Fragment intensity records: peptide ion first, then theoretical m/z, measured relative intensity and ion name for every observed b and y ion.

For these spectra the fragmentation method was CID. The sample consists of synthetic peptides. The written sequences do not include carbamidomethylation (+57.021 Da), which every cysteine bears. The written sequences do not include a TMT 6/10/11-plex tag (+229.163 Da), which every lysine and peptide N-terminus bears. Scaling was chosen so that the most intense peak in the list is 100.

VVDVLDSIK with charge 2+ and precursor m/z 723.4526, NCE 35
1) 1117.667   12 "y8"
2) 1070.630   5 "b8"
3) 1018.598   10 "y7"
4) 957.545   6 "b7"
5) 903.571   26 "y6"
6) 870.513   80 "b6"
7) 804.503   13 "y5"
8) 755.486   20 "b5"
9) 691.419   32 "y4"
10) 642.402   17 "b4"
11) 576.392   100 "y3"
12) 543.334   44 "b3"
13) 489.360   9 "y2"
14) 428.307   7 "b2"
15) 376.276   15 "y1"
16) 329.239   13 "b1"

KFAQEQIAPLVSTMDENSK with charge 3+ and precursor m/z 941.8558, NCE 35
1) 1520.783   6 "y12"
2) 1449.746   28 "y11"
3) 1374.815   17 "b8"
4) 1352.693   2 "y10"
5) 1303.777   7 "b7"
6) 1239.609   7 "y9"
7) 1224.646   5 "b18++"
8) 1190.693   3 "b6"
9) 1181.130   6 "b17++"
10) 1140.540   22 "y8"
11) 1124.108   4 "b16++"
12) 1062.635   2 "b5"
13) 1059.587   10 "b15++"
14) 1053.508   9 "y7"
15) 1002.074   3 "b14++"
16) 952.461   8 "y6"
17) 886.030   7 "b12++"
18) 842.514   34 "b11++"
19) 821.420   13 "y5"
20) 805.534   2 "b3"
21) 792.979   25 "b10++"
22) 760.895   5 "y12++"
23) 736.437   4 "b9++"
24) 725.376   15 "y11++"
25) 706.393   7 "y4"
26) 687.911   100 "b8++"
27) 652.392   27 "b7++"
28) 595.850   28 "b6++"
29) 587.428   2 "b1"
30) 577.351   6 "y3"
31) 531.821   7 "b5++"
32) 527.258   2 "y7++"
33) 467.300   3 "b4++"
34) 463.308   4 "y2"
35) 376.276   5 "y1"

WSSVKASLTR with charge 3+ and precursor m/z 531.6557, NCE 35
1) 1177.710   1 "y9"
2) 1003.646   1 "y7"
3) 904.578   1 "y6"
4) 709.924   100 "b9++"
5) 689.382   7 "b4"
6) 659.400   30 "b8++"
7) 602.858   33 "b7++"
8) 590.314   40 "b3"
9) 589.359   39 "y9++"
10) 559.342   16 "b6++"
11) 547.320   7 "y5"
12) 545.843   10 "y8++"
13) 523.824   29 "b5++"
14) 503.282   7 "b2"
15) 502.327   8 "y7++"
16) 476.283   5 "y4"
17) 452.793   7 "y6++"
18) 416.250   12 "b1"
19) 389.251   3 "y3"
20) 276.167   2 "y2"
21) 175.119   15 "y1"

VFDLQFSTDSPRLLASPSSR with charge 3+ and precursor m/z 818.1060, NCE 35
1) 1369.684   3 "b10"
2) 1282.652   27 "b9"
3) 1170.659   5 "y11"
4) 1167.625   1 "b8"
5) 1139.599   8 "b19++"
6) 1096.083   6 "b18++"
7) 1083.627   1 "y10"
8) 1066.577   8 "b7"
9) 1062.540   32 "y19++"
10) 1004.041   13 "b16++"
11) 989.005   11 "y18++"
12) 986.574   2 "y9"
13) 979.545   7 "b6"
14) 960.525   5 "b15++"
15) 931.492   65 "y17++"
16) 925.006   7 "b14++"
17) 874.950   5 "y16++"
18) 868.464   4 "b13++"
19) 832.477   14 "b5"
20) 830.473   7 "y8"
21) 810.921   2 "y15++"
22) 737.386   3 "y14++"
23) 717.389   7 "y7"
24) 704.418   8 "b4"
25) 643.347   2 "y12++"
26) 604.305   7 "y6"
27) 591.334   36 "b3"
28) 585.833   100 "y11++"
29) 542.317   4 "y10++"
30) 533.268   6 "y5"
31) 493.791   3 "y9++"
32) 476.307   3 "b2"
33) 446.236   5 "y4"
34) 329.239   6 "b1"

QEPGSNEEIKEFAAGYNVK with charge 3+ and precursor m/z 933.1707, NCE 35
1) 1697.999   3 "y11"
2) 1584.915   4 "y10"
3) 1227.657   13 "y9"
4) 1220.642   9 "y18++"
5) 1213.590   8 "b9"
6) 1211.618   29 "b18++"
7) 1162.084   14 "b17++"
8) 1156.120   100 "y17++"
9) 1107.594   5 "y16++"
10) 1105.062   9 "b16++"
11) 1100.506   9 "b8"
12) 1098.615   10 "y8"
13) 1035.567   13 "y14++"
14) 1023.531   18 "b15++"
15) 995.020   27 "b14++"
16) 978.546   5 "y13++"
17) 971.463   8 "b7"
18) 959.502   23 "b13++"
19) 951.546   10 "y7"
20) 914.024   10 "y12++"
21) 880.509   33 "y6"
22) 850.449   38 "b11++"
23) 849.503   19 "y11++"
24) 842.421   4 "b6"
25) 809.472   29 "y5"
26) 792.961   13 "y10++"
27) 785.927   43 "b10++"
28) 752.450   10 "y4"
29) 728.378   10 "b5"
30) 641.346   5 "b4"
31) 614.332   4 "y9++"
32) 589.387   10 "y3"
33) 549.811   4 "y8++"
34) 487.271   28 "b2"
35) 475.344   4 "y2"
36) 376.276   32 "y1"
37) 358.229   11 "b1"

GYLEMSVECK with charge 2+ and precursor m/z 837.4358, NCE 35
1) 1387.680   13 "y9"
2) 1298.596   20 "b9"
3) 1224.617   39 "y8"
4) 1138.565   53 "b8"
5) 1111.532   61 "y7"
6) 1009.523   31 "b7"
7) 982.490   91 "y6"
8) 910.454   42 "b6"
9) 851.449   50 "y5"
10) 823.422   47 "b5"
11) 764.417   40 "y4"
12) 694.344   2 "y9++"
13) 692.382   100 "b4"
14) 665.349   63 "y3"
15) 563.339   35 "b3"
16) 556.270   4 "y7++"
17) 536.306   80 "y2"
18) 450.255   46 "b2"
19) 376.276   46 "y1"
20) 287.192   12 "b1"

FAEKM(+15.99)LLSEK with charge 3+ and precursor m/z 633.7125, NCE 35
1) 762.431   50 "b9++"
2) 705.434   50 "y4"
3) 654.393   50 "b7++"
4) 597.852   50 "b6++"
5) 592.350   100 "y3"

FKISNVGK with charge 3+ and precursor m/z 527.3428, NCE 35
1) 1204.745   2 "b7"
2) 1147.724   3 "b6"
3) 1048.656   8 "b5"
4) 934.613   3 "b4"
5) 847.581   12 "b3"
6) 846.525   17 "y6"
7) 734.497   26 "b2"
8) 733.441   54 "y5"
9) 646.409   40 "y4"
10) 602.395   72 "y7++"
11) 574.366   70 "b6++"
12) 532.366   23 "y3"
13) 467.810   87 "b4++"
14) 433.297   100 "y2"
15) 424.294   74 "b3++"
16) 377.239   18 "b1"
17) 376.276   18 "y1"
18) 367.224   55 "y5++"

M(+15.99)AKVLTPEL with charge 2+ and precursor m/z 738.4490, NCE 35
1) 1118.701   35 "b6"
2) 1099.692   8 "y8"
3) 1028.655   4 "y7"
4) 1017.653   12 "b5"
5) 904.569   5 "b4"
6) 805.501   4 "b3"
7) 672.902   60 "b8++"
8) 671.397   9 "y6"
9) 608.380   2 "b7++"
10) 559.854   100 "b6++"
11) 550.350   6 "y8++"
12) 514.831   1 "y7++"
13) 509.330   38 "b5++"
14) 459.245   9 "y4"
15) 452.788   10 "b4++"
16) 448.243   1 "b2"
17) 377.206   2 "b1"
18) 358.197   26 "y3"

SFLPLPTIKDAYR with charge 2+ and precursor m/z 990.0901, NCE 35
1) 1805.061   3 "b12"
2) 1662.978   6 "y12"
3) 1570.961   17 "b10"
4) 1515.910   11 "y11"
5) 1455.934   2 "b9"
6) 1402.826   100 "y10"
7) 1305.773   5 "y9"
8) 1192.689   38 "y8"
9) 1098.676   2 "b8"
10) 1095.636   2 "y7"
11) 994.588   5 "y6"
12) 903.034   5 "b12++"
13) 881.504   4 "y5"
14) 831.993   4 "y12++"
15) 821.503   3 "b11++"
16) 787.492   18 "b5"
17) 785.984   7 "b10++"
18) 758.458   5 "y11++"
19) 728.471   1 "b9++"
20) 701.916   11 "y10++"
21) 674.407   6 "b4"
22) 596.848   5 "y8++"
23) 577.355   46 "b3"
24) 524.246   2 "y4"
25) 464.271   33 "b2"
26) 409.219   14 "y3"
27) 317.202   7 "b1"

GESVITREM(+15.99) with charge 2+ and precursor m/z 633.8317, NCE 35
1) 851.429   3 "y7"
2) 816.466   3 "b6"
3) 715.419   8 "b5"
4) 665.329   1 "y5"
5) 602.335   100 "b4"
6) 551.309   14 "b8++"
7) 503.266   2 "b3"
8) 486.787   8 "b7++"
9) 416.234   5 "b2"

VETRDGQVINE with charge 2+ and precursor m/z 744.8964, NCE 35
1) 1227.689   8 "b9"
2) 1160.554   12 "y10"
3) 1114.605   10 "b8"
4) 1031.512   24 "y9"
5) 1015.537   8 "b7"
6) 930.464   3 "y8"
7) 887.478   2 "b6"
8) 830.457   30 "b5"
9) 715.430   6 "b4"
10) 671.370   100 "b10++"
11) 659.336   3 "y6"
12) 614.348   46 "b9++"
13) 559.329   5 "b3"
14) 557.806   26 "b8++"
15) 508.272   22 "b7++"
16) 458.281   24 "b2"
17) 444.243   3 "b6++"
18) 415.732   23 "b5++"
19) 375.187   2 "y3"
20) 329.239   9 "b1"
21) 262.103   4 "y2"

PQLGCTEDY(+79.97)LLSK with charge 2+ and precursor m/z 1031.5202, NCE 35
1) 1735.818   9 "y12"
2) 1686.765   41 "b12"
3) 1607.759   12 "y11"
4) 1599.733   29 "b11"
5) 1494.675   42 "y10"
6) 1486.649   11 "b10"
7) 1437.653   6 "y9"
8) 1373.565   9 "b9"
9) 1277.623   21 "y8"
10) 1176.575   3 "y7"
11) 1130.535   70 "b8"
12) 1047.532   23 "y6"
13) 1015.508   67 "b7"
14) 932.506   63 "y5"
15) 886.465   19 "b6"
16) 868.412   15 "y12++"
17) 804.383   8 "y11++"
18) 785.418   20 "b5"
19) 747.841   4 "y10++"
20) 719.330   14 "y9++"
21) 689.476   16 "y4"
22) 639.315   4 "y8++"
23) 625.387   20 "b4"
24) 588.791   31 "y7++"
25) 576.392   18 "y3"
26) 568.366   26 "b3"
27) 524.270   3 "y6++"
28) 463.308   30 "y2"
29) 455.282   27 "b2"
30) 376.276   100 "y1"

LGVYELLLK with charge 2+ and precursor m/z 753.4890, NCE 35
1) 1163.724   83 "y8"
2) 1130.702   67 "b8"
3) 1106.702   16 "y7"
4) 1017.618   84 "b7"
5) 1007.634   100 "y6"
6) 904.534   70 "b6"
7) 844.570   51 "y5"
8) 791.450   82 "b5"
9) 715.528   71 "y4"
10) 662.407   46 "b4"
11) 602.444   63 "y3"
12) 499.344   81 "b3"
13) 489.360   75 "y2"
14) 400.276   49 "b2"
15) 376.276   86 "y1"
16) 343.254   39 "b1"